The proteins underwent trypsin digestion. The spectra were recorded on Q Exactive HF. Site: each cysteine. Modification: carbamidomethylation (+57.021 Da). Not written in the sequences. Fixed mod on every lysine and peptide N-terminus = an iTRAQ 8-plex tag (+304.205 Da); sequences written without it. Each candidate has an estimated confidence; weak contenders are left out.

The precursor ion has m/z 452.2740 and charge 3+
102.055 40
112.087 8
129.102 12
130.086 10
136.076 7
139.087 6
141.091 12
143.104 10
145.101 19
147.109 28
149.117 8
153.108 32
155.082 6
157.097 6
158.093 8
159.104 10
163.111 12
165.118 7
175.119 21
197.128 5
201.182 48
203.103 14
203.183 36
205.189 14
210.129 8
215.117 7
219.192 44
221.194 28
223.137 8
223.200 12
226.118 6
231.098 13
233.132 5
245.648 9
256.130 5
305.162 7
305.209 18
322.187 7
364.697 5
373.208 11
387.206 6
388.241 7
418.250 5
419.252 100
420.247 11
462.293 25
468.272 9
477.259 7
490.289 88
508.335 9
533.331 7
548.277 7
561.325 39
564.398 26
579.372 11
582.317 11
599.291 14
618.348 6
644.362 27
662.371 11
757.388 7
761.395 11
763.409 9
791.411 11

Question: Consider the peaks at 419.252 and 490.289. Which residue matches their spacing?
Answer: The match is alanine (A): gap 71.037, residue mass 71.037.

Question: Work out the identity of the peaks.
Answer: 102.055 is imm E | 305.209 is cleaved tag | 419.252 is b1 | 462.293 is a2 | 490.289 is b2 | 533.331 is a3 | 561.325 is b3 | 564.398 is y2 | 644.362 is b4-18 | 662.371 is b4 | 791.411 is b5

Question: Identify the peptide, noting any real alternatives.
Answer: NAATELK, probability 99%

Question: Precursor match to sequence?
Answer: With a calculated m/z of 452.2765, the error comes to -5.6 ppm.

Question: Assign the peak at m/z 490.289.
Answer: That peak, m/z 490.289, is b2: the first 2 residues (NA), charge 1+.

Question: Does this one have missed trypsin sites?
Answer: Count: 0.

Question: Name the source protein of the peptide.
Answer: 26S proteasome non-ATPase regulatory subunit 5 (A0A8C2PHA3), residues 396 to 402 (other genes whose proteins hold it: 1).